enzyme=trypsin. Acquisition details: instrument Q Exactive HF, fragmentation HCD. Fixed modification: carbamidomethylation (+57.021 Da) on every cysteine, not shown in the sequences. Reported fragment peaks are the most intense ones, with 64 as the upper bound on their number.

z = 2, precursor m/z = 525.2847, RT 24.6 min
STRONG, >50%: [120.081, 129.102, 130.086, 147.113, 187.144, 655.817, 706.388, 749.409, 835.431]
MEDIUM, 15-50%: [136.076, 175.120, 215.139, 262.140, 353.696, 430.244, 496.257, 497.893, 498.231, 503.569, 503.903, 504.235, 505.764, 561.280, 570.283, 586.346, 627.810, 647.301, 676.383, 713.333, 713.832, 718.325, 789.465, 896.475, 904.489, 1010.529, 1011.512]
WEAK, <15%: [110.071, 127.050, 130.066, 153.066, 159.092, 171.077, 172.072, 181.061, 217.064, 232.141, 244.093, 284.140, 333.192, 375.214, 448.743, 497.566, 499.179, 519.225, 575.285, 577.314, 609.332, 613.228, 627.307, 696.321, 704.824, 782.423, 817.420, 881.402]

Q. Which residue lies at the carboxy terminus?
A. R (arginine).

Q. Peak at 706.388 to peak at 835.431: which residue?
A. The peaks are 129.043 apart, matching glutamate (E) with residue mass 129.043.

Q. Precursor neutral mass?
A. Multiplying (m/z − 1.00728) by 2 gives a neutral mass of 1048.555 Da.

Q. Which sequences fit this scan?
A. TIEPLTYGR - very high, 99%

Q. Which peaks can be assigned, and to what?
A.
- a(2), 187.144
- y(6), 706.388
- y(7), 835.431
- b(2), 215.139
- Imm-Y, 136.076
- y(6) 2+, 353.696
- y(1), 175.120
- y(4), 496.257
- y(5), 609.332
- y(7)-H2O, 817.420
- y(2), 232.141

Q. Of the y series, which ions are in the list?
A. y1, y2, y4, y5, y6 and y7.

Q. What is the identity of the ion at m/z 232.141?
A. The m/z 232.141 peak is y(2), meaning the last 2 residues (GR), charge 1+.

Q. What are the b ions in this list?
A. b2.